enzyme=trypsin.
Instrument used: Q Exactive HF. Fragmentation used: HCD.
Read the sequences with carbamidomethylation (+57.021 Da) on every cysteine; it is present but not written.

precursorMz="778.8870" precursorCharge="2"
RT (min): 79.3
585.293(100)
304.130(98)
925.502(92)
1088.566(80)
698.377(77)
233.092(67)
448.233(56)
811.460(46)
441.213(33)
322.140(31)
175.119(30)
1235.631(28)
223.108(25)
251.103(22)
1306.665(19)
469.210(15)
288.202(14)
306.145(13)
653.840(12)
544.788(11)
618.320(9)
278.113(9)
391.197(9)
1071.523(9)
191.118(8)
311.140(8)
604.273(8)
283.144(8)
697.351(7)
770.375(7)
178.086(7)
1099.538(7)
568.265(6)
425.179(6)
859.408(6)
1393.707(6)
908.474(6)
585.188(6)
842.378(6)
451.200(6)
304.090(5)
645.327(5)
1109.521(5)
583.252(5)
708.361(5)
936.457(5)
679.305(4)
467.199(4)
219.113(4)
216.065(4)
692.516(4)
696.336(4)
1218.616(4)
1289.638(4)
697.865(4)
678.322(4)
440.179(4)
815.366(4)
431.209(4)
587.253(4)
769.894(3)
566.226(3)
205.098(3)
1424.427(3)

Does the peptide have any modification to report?
No, there is none to report.

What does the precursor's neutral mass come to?
By the relation M = (m/z − 1.00728) × 2, M is 1555.759 Da.

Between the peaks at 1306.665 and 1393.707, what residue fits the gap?
The two peaks differ by 87.042; this matches serine (S), residue mass 87.032.

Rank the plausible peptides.
YSAFYNLLHCLR (confidence 99%)

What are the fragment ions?
y4 = 585.293 | b3-H2O = 304.130 | y7 = 925.502 | y8 = 1088.566 | y5 = 698.377 | b2-H2O = 233.092 | y3 = 448.233 | y6 = 811.460 | a4 = 441.213 | b3 = 322.140 | y1 = 175.119 | y9 = 1235.631 | a2 = 223.108 | b2 = 251.103 | y10 = 1306.665 | b4 = 469.210 | y2 = 288.202 | internal SAF = 306.145 | y10²⁺ = 653.840 | y8²⁺ = 544.788 | y9²⁺ = 618.320 | internal YN = 278.113 | internal YNL = 391.197 | internal AF-CO = 191.118 | internal FY = 311.140 | internal FY-CO = 283.144 | y11²⁺ = 697.351 | precursor-NH3²⁺ = 770.375 | y4-NH3 = 568.265 | internal FYN = 425.179 | b7 = 859.408 | y11 = 1393.707 | y7-NH3 = 908.474 | b7-NH3 = 842.378 | b4-H2O = 451.200 | y10-NH3²⁺ = 645.327 | internal AF = 219.113 | y9-NH3 = 1218.616 | y10-NH3 = 1289.638 | y3-NH3 = 431.209

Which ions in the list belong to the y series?
y1, y2, y3, y4, y5, y6, y7, y8, y9, y10 and y11.

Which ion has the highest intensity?
You are looking at y4 at m/z 585.293, which corresponds to the last 4 residues (HCLR), charge 1+.

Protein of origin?
Prolactin (PRL, P01239), residues 195 to 206 (not unique: other genes encoding it, 3).